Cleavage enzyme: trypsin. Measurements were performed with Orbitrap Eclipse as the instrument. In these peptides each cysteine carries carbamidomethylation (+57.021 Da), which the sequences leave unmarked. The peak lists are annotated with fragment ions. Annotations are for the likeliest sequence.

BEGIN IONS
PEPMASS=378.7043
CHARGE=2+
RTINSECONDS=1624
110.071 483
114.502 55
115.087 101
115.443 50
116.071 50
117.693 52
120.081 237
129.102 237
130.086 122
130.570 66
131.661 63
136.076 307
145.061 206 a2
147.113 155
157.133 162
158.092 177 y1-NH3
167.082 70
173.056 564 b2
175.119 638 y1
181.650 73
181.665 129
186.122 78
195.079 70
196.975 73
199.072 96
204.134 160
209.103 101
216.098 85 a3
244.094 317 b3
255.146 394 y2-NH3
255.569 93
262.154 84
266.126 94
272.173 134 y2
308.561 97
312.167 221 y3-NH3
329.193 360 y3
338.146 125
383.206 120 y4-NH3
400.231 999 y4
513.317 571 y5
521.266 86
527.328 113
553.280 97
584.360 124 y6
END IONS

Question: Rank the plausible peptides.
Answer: DGAIAGPR (confident, 99%)